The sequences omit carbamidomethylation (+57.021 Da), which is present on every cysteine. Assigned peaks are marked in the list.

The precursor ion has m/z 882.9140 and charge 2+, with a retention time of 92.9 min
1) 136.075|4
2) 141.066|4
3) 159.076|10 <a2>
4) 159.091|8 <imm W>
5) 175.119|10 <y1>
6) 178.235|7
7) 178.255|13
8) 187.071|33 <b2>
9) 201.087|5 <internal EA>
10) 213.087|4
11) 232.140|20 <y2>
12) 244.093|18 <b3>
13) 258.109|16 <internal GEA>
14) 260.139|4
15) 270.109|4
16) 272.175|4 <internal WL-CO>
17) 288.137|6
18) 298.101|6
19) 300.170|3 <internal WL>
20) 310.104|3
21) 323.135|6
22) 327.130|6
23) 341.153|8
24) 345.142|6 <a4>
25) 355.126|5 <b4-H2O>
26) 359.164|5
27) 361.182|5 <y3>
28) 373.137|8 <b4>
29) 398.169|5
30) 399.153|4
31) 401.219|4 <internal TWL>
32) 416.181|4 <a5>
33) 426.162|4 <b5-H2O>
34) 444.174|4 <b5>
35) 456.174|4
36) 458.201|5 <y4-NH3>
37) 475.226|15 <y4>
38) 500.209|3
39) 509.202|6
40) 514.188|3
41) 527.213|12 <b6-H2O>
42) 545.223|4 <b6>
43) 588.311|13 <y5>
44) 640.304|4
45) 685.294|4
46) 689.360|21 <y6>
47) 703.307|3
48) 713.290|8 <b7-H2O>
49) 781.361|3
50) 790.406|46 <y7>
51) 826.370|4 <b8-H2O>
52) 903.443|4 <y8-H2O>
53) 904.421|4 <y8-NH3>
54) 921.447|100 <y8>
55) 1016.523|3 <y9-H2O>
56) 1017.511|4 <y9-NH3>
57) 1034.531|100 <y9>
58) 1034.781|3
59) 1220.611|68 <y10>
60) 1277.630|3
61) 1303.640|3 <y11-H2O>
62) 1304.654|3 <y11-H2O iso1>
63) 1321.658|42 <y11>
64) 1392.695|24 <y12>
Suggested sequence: GEGEATWLMTTINEGR, 99%
Mods: none
Formula: C74H117N21O27S
Monoisotopic mass: 1763.8148 Da
Precursor mass error: -0.8 ppm
Cleavages seen: 14 of 15
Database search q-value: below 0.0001
From protein: Carbon monoxide dehydrogenase/acetyl-CoA synthase subunit beta (P27989)
Species: Moorella thermoacetica
Residues whose order the peaks leave open: G1-E2

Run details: The sample was prepared from Moorella thermoacetica ATCC 39073. Sample conditions: strain: ATCC 39073. The sample was digested using trypsin. Data were collected with HCD fragmentation on Orbitrap Fusion Lumos.